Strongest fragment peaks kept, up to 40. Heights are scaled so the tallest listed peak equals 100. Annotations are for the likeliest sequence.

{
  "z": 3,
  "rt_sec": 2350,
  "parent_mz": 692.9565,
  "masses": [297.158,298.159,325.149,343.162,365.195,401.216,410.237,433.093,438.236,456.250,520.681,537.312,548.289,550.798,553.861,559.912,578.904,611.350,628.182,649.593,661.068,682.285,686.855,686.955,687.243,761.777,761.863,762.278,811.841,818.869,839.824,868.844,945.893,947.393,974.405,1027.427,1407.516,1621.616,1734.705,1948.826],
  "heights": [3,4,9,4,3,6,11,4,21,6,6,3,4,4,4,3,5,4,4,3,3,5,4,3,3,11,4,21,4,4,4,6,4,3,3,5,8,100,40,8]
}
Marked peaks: 401.216 = y3 +PER | 548.289 = y4 +F | 1027.427 = y8 | 1407.516 = y10 +Y[Phospho]H | 761.777 = y11++ +D | 1621.616 = y12 +V | 1734.705 = y13 +I | 945.893 = y15++ +GV | 974.405 = y16++ +G | 343.162 = b4 | 456.250 = b5 +I | 325.149 = b4-H2O | 438.236 = b5-H2O | 537.312 = b6-H2O | 686.955 = p-H2O+++
First choice: EGGVIVDY[Phospho]HGC[Carbamidomethyl]DFFPER [secure, 99%]
Modifications: phosphorylation on Y8 and carbamidomethylation on C11
Calculated monoisotopic mass: 2075.8448 Da
Mass error: +1.4 ppm
Matched intensity: 64%
Backbone bonds with an ion: 9 of 16
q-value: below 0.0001
Source protein: Adenylate kinase isoenzyme 6 (AK6, Q9Y3D8)
Organism: Homo sapiens
Precursor neutral mass: 2075.848 Da
Order not fixed by the main ion series: G3-V4, Y8-H9, G10-F13, P15-R17

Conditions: The sample derives from Homo sapiens. Experimental condition: strain: HEK293T; material: cell lysate; extract: TiO2 phosphopeptide enrichment. Proteins were subjected to digestion with trypsin.